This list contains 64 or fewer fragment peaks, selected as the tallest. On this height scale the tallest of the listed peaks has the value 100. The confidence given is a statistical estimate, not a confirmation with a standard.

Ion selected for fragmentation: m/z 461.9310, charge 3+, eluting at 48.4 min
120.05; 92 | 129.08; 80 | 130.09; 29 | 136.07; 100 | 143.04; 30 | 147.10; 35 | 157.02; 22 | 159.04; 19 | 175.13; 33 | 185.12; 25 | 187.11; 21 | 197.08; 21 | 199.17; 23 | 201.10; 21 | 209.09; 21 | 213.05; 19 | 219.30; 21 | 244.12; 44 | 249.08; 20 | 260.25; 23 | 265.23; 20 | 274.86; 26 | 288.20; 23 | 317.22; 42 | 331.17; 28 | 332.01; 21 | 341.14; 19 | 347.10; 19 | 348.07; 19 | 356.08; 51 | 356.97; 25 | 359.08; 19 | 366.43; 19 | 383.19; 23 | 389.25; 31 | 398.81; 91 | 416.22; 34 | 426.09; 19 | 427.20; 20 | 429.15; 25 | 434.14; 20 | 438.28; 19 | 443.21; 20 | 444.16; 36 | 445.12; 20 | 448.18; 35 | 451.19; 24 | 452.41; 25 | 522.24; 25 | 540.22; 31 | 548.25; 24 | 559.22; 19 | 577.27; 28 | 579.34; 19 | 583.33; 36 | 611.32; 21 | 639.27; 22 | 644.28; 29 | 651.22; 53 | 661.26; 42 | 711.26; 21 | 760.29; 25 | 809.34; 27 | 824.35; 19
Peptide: AFHALAEDILRK (confidence 0.99)
Calculated mass: 1382.7670 Da | Precursor mass error: +3.0 ppm | Share of listed intensity explained: 26% | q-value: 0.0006 | Protein: Ras-related protein Rab-10 (A0A913XR21) | Organism: Exaiptasia diaphana | Order not shown by the fragments: A1-F2, L10-R11
Identified fragments:
120.05	immonium F
129.08	y1-H2O
356.08	b3
583.33	y10++
147.10	y1
416.22	y3
389.25	y10+++
540.22	b5
644.28	y5
522.24	b5-H2O
611.32	b6
427.20	b4
265.23	y4++

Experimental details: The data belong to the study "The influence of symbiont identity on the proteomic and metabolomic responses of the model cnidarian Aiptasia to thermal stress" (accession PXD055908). Sample origin: Exaiptasia diaphana. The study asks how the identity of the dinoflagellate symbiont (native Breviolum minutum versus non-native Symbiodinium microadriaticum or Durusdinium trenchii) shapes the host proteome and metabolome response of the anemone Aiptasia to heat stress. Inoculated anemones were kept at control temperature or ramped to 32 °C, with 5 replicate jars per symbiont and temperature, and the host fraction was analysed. Conditions of this sample: material: host tissue fraction (symbionts removed). Digested with trypsin. Instrument: Orbitrap Fusion Lumos; fragmentation: HCD. Low-resolution MS/MS; allow 0.5 m/z on fragment masses.